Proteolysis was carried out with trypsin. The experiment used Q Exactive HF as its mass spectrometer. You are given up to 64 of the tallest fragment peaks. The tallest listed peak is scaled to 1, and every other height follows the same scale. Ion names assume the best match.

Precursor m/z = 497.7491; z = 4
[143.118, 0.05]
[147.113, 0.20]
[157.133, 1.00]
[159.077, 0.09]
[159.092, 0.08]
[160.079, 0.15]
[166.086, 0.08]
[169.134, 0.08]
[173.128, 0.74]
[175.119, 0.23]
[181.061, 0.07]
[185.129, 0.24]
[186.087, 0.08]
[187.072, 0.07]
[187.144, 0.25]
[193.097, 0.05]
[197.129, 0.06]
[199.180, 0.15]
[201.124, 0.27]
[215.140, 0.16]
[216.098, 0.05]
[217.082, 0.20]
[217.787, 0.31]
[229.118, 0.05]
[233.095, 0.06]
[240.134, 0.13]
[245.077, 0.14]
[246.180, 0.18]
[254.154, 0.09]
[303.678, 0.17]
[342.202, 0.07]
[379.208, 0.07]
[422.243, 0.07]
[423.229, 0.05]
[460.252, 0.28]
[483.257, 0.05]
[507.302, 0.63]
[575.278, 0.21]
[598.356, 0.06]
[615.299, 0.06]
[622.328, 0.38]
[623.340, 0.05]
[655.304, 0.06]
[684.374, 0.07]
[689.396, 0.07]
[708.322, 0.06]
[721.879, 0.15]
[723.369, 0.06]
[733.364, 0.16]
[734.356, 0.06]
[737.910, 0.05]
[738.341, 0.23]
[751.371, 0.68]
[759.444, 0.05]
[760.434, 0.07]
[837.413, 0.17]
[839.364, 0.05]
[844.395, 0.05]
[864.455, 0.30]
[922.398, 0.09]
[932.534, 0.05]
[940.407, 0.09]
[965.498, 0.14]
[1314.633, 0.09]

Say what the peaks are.
y1 +K = 147.113 | y4 +FRG = 507.302 | y4^2 = 254.154 | y5 +D = 622.328 | y6 +E = 751.371 | y7 +L = 864.455 | y8 +T = 965.498 | y8^2 = 483.257 | y11 +GYE = 1314.633 | y12^2 +K = 721.879 | b2 +AI = 185.129 | y6-H2O = 733.364 | y6-NH3 = 734.356 | a2 = 157.133 | TL-CO internal = 187.144 | TL-H2O internal = 197.129 | TL internal = 215.140 | ED-CO internal = 217.082 | MT internal = 233.095 | ED internal = 245.077

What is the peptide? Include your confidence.
AIMTEKGYETLEDFRGK
Est. probability: 99%
Other possibilities: none
Likely co-fragmented peptide: NADPASVVYDGVER, 3+, precursor 497.91. Ions: y1 = 175.119 | b2 = 186.087 | y4 = 460.252 | y5 = 575.278 | b7 = 655.304 | y6 = 738.341 | y7 = 837.413